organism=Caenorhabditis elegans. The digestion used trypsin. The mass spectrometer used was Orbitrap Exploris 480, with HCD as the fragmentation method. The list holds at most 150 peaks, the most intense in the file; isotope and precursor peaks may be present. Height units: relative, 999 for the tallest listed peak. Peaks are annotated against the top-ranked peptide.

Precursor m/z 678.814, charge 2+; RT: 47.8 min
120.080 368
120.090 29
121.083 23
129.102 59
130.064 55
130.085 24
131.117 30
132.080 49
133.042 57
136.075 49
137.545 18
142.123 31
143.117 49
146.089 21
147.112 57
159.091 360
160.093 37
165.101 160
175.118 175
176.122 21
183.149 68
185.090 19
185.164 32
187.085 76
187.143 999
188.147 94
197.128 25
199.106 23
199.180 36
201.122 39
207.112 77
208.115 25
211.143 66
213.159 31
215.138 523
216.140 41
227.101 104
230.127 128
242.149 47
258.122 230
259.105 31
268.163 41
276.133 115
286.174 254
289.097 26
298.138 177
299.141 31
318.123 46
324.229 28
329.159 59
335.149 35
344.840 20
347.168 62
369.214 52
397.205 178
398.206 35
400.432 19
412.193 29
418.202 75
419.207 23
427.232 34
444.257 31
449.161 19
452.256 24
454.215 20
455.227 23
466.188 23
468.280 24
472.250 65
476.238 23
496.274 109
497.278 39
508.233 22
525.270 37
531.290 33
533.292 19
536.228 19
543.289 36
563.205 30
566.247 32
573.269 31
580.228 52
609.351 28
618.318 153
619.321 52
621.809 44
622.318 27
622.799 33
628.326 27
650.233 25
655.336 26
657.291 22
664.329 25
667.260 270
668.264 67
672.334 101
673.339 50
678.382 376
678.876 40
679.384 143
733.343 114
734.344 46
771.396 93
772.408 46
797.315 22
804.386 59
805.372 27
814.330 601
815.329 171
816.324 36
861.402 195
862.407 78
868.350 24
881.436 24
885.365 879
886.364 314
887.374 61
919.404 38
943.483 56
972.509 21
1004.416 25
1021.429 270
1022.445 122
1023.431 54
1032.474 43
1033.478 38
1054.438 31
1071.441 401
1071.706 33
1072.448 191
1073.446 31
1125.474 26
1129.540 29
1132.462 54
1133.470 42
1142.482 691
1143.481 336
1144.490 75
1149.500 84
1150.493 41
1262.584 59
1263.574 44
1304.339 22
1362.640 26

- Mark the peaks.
  y1 +R at 175.118; y2 +C[Carbamidomethyl] at 335.149; y3 +M at 466.188; y4 +N at 580.228; y5 +S at 667.260; y6 +F at 814.330; y7 +A at 885.365; y8 +W at 1071.441; y8^2 at 536.228; y9 +A at 1142.482; b2 +TI at 215.138; b3 +A at 286.174; b4 +W at 472.250; b5 +A at 543.289; y2-17 at 318.123; y3-17 at 449.161; y4-17 at 563.205; y5-17 at 650.233; b2-18 at 197.128; b3-18 at 268.163; a2 at 187.143; a4 at 444.257; internal-AW-28 at 230.127; internal-AW at 258.122; internal-AWA at 329.159; immonium F at 120.080; immonium C(cam) at 133.042; immonium W at 159.091; immonium F M+1 at 121.083; immonium W M+1 at 160.093; y1 M+1 at 176.122; a2 M+1 at 188.147; b2 M+1 at 216.140; y5 M+1 at 668.264; y6 M+1 at 815.329; y7 M+1 at 886.364; y7 M+2 at 887.374; y8 M+1 at 1072.448; y8 M+2 at 1073.446; y9 M+1 at 1143.481; y9 M+2 at 1144.490

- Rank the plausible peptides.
  TIAWAFSNMC[Carbamidomethyl]R
Probability correct: 99%